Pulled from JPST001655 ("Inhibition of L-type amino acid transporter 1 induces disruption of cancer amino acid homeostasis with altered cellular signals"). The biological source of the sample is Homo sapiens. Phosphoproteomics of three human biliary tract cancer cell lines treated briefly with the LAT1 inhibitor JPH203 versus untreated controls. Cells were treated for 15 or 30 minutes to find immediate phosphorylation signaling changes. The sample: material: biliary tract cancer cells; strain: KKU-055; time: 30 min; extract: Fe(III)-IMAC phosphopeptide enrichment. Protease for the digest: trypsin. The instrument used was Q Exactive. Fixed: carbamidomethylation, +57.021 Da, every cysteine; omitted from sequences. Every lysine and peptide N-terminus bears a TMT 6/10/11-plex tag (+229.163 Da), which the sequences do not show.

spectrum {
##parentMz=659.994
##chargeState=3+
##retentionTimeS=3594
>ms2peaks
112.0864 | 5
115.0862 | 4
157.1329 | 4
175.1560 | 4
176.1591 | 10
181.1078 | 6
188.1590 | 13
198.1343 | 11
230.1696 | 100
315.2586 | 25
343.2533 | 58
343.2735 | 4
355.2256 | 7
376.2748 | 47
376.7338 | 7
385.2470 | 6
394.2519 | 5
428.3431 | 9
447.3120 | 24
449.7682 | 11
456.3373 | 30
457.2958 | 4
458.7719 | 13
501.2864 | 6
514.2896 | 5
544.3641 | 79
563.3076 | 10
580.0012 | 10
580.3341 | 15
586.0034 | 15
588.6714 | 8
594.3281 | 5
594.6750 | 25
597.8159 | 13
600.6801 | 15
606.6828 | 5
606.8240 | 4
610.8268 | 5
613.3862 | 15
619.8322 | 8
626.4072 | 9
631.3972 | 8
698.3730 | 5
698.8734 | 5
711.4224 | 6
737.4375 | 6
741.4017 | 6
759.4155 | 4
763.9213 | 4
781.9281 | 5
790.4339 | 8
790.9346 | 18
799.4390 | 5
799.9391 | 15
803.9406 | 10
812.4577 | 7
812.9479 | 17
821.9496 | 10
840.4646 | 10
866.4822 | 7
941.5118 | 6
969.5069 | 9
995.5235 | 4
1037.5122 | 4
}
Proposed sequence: LITS(+79.97)EEERS(+79.97)PAK
Confidence: fair
Runners-up: LIT(+79.97)SEEERS(+79.97)PAK (speculative)
Localization is not certain.
Source protein: TP53-binding protein 1 (TP53BP1, Q12888)
Protein positions: 1670-1681
Species: Homo sapiens
Peak labels (top candidate):
ion	m/z
imm(R-NH3)	112.09
intact tag	230.17
a1	315.26
b1	343.25
y1	376.27
y5-H3PO4²⁺	385.25
a2	428.34
y2	447.31
y6-H3PO4²⁺	449.77
b2	456.34
y7-H3PO4²⁺	514.29
y3	544.36
y4-H3PO4	613.39
b4-H3PO4	626.41